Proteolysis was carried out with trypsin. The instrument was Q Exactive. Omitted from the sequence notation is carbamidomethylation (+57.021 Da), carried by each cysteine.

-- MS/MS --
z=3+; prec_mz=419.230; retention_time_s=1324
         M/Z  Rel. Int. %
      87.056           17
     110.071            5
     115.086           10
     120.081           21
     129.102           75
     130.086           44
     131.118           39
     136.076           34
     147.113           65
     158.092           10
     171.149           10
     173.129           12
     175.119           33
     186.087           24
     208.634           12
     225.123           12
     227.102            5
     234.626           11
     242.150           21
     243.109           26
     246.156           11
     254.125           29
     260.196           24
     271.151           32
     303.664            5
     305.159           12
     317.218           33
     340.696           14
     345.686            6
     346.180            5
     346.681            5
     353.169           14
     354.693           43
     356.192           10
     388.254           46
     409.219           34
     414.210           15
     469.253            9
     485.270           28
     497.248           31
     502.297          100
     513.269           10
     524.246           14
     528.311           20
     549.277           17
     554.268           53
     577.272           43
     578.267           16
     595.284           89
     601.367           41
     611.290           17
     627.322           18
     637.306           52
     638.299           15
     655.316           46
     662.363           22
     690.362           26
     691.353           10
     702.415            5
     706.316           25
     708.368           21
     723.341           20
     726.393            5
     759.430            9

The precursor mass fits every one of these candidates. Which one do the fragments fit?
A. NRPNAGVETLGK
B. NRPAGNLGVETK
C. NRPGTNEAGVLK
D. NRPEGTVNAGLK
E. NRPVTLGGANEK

D = NRPEGTVNAGLK. Matches (b and y ions) = 3 for A, 3 for B, 3 for C, 12 for D and 2 for E.

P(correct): 0.99
Assignments: 147.11 = y1; 260.20 = y2; 317.22 = y3; 388.25 = y4; 502.30 = y5; 601.37 = y6; 702.42 = y7; 759.43 = y8; 271.15 = b2; 497.25 = b4; 554.27 = b5; 655.32 = b6; 129.10 = y1-H2O; 130.09 = y1-NH3; 485.27 = y5-NH3; 254.13 = b2-NH3; 637.31 = b6-H2O; 87.06 = a1; 469.25 = a4; 627.32 = a6; 158.09 = internal NA-CO; 186.09 = internal NA; 227.10 = internal PE; 242.15 = internal AGL; 243.11 = internal NAG; 356.19 = internal NAGL